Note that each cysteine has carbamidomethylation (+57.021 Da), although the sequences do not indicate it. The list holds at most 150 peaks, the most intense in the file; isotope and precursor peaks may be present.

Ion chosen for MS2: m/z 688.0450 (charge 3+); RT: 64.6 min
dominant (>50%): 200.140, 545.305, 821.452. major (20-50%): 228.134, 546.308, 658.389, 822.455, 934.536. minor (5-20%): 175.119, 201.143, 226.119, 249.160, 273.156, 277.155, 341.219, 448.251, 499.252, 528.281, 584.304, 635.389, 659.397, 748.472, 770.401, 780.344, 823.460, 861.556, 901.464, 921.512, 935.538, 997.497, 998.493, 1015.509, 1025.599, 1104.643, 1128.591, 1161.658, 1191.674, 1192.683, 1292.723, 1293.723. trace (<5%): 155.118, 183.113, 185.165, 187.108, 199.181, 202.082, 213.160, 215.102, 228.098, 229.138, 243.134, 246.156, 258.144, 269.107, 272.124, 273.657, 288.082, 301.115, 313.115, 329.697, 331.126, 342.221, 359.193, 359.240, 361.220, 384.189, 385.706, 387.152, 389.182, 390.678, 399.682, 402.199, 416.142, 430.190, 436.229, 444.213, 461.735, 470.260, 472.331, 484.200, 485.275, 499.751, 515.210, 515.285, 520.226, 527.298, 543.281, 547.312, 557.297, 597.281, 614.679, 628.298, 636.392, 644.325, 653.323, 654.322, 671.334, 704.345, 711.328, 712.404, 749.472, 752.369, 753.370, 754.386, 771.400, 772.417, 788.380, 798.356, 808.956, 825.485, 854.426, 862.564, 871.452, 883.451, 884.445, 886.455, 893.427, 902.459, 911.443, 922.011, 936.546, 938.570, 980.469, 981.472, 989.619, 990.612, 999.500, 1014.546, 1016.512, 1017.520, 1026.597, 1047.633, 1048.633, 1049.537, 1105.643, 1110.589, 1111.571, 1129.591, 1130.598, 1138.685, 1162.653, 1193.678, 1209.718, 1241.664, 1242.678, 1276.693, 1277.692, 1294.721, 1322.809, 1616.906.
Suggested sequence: NIIESNVTSGLIYLPSSVR - 0.99
PTMs: none
Calculated monoisotopic mass: 2061.1106 Da
Mass error: +1.2 ppm
Protein: 4-hydroxyphenylacetate 3-monooxygenase, oxygenase component (hpaB, A0A6L9JNE8)
Organism: Photorhabdus laumondii
Precursor neutral mass: 2061.113 Da
Order not shown by the fragments: N1-I2, S17-V18
Peak annotations:
175.119 y1
361.220 y3
448.251 y4
545.305 y5
273.156 y5++
658.389 y6
329.697 y6++
821.452 y7
934.536 y8
1104.643 y10
1191.674 y11
1292.723 y12
228.134 b2
341.219 b3
470.260 b4
557.297 b5
671.334 b6
770.401 b7
871.452 b8
1015.509 b10
1128.591 b11
1241.664 b12
527.298 y5-H2O
528.281 y5-NH3
653.323 b6-H2O
854.426 b8-NH3
997.497 b10-H2O
1110.589 b11-H2O
1111.571 b11-NH3
200.140 a2
187.108 internal SV
202.082 internal SN
243.134 internal IE
249.160 internal IY-CO
258.144 internal SGL
272.124 internal PSS
277.155 internal IY
313.115 internal ESN-H2O
331.126 internal ESN
359.193 internal TSGL
402.199 internal SNVT
430.190 internal ESNV
444.213 internal IESN
201.143 a2 isotope
229.138 b2 isotope
273.657 y5++ isotope
342.221 b3 isotope
546.308 y5 isotope
547.312 y5 2nd isotope
654.322 b6-H2O isotope
659.397 y6 isotope
771.400 b7 isotope
772.417 b7 2nd isotope
822.455 y7 isotope
823.460 y7 2nd isotope
935.538 y8 isotope
936.546 y8 2nd isotope
998.493 b10-H2O isotope
999.500 b10-H2O 2nd isotope
1016.512 b10 isotope
1017.520 b10 2nd isotope
1105.643 y10 isotope
1129.591 b11 isotope
1130.598 b11 2nd isotope
1192.683 y11 isotope
1193.678 y11 2nd isotope
1242.678 b12 isotope
1293.723 y12 isotope
1294.721 y12 2nd isotope

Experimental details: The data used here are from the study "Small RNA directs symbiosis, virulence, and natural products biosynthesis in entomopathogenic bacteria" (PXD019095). The sample was prepared from Photorhabdus laumondii. Proteolysis: trypsin. Note that the instrument was Q Exactive.